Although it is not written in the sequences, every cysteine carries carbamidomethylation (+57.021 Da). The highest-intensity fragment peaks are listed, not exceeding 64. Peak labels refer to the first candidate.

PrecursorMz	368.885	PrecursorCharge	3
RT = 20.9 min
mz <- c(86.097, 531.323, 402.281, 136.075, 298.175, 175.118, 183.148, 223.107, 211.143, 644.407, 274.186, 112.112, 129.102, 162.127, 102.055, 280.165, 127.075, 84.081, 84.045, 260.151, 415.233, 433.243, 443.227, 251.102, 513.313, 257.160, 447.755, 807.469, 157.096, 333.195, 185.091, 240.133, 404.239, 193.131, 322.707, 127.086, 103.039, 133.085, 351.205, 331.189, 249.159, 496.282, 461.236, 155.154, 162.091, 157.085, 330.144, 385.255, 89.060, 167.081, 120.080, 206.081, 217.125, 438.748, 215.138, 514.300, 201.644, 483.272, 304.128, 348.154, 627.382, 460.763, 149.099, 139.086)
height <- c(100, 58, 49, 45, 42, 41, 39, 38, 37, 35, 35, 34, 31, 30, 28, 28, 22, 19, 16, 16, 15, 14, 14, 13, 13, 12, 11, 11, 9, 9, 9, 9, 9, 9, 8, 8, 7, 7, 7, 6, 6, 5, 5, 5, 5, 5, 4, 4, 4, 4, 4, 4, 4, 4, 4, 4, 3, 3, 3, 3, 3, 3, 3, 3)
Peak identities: 175.118 (y1); 274.186 (y2); 402.281 (y3); 201.644 (y3++); 531.323 (y4); 644.407 (y5); 322.707 (y5++); 807.469 (y6); 404.239 (y6++); 447.755 (y7++); 483.272 (y8++); 211.143 (b2); 298.175 (b3); 461.236 (b4); 257.160 (y2-NH3); 385.255 (y3-NH3); 513.313 (y4-H2O); 514.300 (y4-NH3); 627.382 (y5-NH3); 438.748 (y7-H2O++); 193.131 (b2-H2O); 280.165 (b3-H2O); 443.227 (b4-H2O); 112.112 (a1); 183.148 (a2); 433.243 (a4); 223.107 (int(SY-CO)); 251.102 (int(SY)); 84.045 (E-H2O immonium); 84.081 (K-NH3 immonium); 86.097 (L/I immonium); 102.055 (E immonium); 136.075 (Y immonium)
Hits:
#1 (+26.02)-LASYLEKVR: fairly confident, 90%
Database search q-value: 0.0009
From protein: Keratin, type I cuticular Ha5 (Krt35, Q497I4)
Location: 108-116

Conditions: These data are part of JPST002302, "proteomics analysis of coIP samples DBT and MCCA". This one is from Mus musculus. Sample details: genotype: wild type; treatment: anti-MCCA antibody pull-down. The protease used was trypsin. Which instrument and fragmentation? Q Exactive and HCD.